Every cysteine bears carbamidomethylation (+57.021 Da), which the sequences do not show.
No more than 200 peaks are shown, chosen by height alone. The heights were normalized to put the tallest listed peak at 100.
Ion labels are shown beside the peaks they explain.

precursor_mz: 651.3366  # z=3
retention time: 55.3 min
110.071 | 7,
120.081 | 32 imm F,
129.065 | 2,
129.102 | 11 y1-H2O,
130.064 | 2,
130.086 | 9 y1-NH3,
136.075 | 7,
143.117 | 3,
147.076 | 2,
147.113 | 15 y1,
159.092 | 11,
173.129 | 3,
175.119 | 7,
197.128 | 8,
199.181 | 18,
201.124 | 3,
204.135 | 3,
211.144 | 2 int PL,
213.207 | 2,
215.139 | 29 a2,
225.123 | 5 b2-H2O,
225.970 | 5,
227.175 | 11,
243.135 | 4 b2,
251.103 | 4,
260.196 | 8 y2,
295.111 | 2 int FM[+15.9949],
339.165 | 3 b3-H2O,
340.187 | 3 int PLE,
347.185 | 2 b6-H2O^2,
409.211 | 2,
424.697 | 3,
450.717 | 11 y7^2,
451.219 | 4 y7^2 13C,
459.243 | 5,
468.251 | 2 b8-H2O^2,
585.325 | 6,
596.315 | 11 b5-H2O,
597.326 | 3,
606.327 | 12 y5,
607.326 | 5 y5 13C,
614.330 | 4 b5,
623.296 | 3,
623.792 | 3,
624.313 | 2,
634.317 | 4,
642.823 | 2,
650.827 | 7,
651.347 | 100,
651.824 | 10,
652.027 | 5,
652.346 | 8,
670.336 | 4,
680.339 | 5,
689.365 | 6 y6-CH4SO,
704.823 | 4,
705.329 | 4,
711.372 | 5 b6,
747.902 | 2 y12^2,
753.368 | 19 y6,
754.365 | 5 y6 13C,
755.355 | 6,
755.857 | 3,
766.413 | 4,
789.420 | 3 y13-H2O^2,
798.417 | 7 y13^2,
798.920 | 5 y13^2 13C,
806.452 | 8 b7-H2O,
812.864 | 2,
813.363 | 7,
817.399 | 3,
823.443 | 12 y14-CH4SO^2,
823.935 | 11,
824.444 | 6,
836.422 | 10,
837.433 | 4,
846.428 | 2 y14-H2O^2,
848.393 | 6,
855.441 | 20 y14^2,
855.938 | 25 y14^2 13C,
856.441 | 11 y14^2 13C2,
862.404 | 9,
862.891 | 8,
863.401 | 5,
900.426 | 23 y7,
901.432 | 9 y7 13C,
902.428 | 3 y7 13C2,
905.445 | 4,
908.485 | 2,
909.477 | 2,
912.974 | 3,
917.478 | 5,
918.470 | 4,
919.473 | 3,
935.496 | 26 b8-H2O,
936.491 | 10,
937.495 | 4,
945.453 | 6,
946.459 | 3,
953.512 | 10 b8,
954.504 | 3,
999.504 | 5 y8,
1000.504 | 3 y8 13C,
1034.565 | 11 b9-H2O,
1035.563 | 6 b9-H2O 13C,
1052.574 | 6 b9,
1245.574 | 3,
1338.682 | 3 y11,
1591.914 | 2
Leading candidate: ELNTRPLEVFM[+15.9949]CSVLK
Certainty: 99%
Mods: oxidation on M11 | Theoretical neutral mass: 1950.9907 Da | Precursor error: -1.4 ppm | Explained intensity: 49% | Bond coverage: 11 of 15 | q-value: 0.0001

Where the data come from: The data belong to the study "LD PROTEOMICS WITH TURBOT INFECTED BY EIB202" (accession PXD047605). The sample was obtained from Scophthalmus maximus. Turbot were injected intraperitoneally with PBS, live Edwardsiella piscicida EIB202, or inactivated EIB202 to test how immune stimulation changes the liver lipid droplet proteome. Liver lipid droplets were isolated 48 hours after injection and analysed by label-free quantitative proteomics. Recorded for this sample: material: liver lipid droplets; time: 48 hours post-injection; treatment: PBS injection (control). Protease used: trypsin. Tandem mass spectra were obtained on Q Exactive HF by means of HCD fragmentation.